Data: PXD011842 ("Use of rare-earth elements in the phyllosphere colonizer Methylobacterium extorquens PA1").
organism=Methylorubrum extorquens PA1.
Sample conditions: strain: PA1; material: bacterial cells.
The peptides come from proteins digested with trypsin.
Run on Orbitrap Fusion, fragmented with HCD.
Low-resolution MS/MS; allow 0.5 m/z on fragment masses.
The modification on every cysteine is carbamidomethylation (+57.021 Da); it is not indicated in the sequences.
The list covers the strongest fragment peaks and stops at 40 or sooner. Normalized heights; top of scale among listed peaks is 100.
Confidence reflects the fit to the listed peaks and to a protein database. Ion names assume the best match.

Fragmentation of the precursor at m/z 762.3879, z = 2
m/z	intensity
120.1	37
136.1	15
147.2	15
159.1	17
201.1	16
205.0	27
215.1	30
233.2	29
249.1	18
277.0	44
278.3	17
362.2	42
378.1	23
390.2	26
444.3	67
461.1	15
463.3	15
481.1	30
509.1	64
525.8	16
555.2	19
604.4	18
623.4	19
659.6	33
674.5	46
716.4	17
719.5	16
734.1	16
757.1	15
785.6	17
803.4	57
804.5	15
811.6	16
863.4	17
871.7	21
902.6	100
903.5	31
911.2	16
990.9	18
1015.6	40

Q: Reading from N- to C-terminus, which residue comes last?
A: Lysine (K).

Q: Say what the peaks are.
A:
- y(1)+ +K, 147.2
- y(4)+ +PVT, 444.3
- y(6)+ +TE, 674.5
- y(7)+ +E, 803.4
- y(8)+ +V, 902.6
- y(9)+ +I, 1015.6
- b(2)+ +MT, 233.2
- b(4)+ +FE, 509.1
- b(2)-H2O+, 215.1
- b(3)-H2O+, 362.2
- b(5)-H2O+, 604.4
- a(2)+, 205.0
- immonium F, 120.1
- y(7)+ iso1, 804.5
- y(8)+ iso1, 903.5

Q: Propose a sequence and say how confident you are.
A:
- MTFEIVETEPVTK: 99%

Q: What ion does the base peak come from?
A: The identity of the m/z 902.6 peak is y(8)+: the last 8 residues (VETEPVTK), charge 1+.